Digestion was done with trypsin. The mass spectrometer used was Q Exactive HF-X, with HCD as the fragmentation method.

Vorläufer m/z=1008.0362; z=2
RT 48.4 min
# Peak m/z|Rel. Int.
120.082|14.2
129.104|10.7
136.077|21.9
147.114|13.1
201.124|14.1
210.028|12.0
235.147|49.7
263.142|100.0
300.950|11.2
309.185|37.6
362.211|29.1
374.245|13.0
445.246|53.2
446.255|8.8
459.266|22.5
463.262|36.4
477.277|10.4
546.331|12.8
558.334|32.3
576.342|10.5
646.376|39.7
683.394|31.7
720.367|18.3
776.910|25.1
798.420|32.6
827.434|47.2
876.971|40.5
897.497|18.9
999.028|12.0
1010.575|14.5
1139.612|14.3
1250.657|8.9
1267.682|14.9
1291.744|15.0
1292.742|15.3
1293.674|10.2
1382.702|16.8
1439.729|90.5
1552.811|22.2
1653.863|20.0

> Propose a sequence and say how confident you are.
YVVTIGDQELVDHTANIK [99%]

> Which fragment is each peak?
y1-H2O at 129.104; immonium Y at 136.077; y1 at 147.114; int VT at 201.124; a2 at 235.147; b2 at 263.142; b3 at 362.211; y3 at 374.245; b4-H2O at 445.246; b4 at 463.262; y5 at 546.331; b5-H2O at 558.334; b5 at 576.342; y6 at 683.394; y13 2+ at 720.367; y14 2+ at 776.910; y7 at 798.420; y15 2+ at 827.434; y16 2+ at 876.971; y8 at 897.497; parent-H2O 2+ at 999.028; y9 at 1010.575; y10 at 1139.612; y11-NH3 at 1250.657; y11 at 1267.682; y12 at 1382.702; y13 at 1439.729; y14 at 1552.811; y15 at 1653.863

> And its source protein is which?
Histidine--tRNA ligase (hisS, A0ABS7V4L8, Leuconostoc gelidum), residues 386 to 403.

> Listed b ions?
b2, b3, b4 and b5.

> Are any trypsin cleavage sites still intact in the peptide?
It has none.

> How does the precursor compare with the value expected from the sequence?
Theoretical m/z 1008.0258; mass error +10.3 ppm.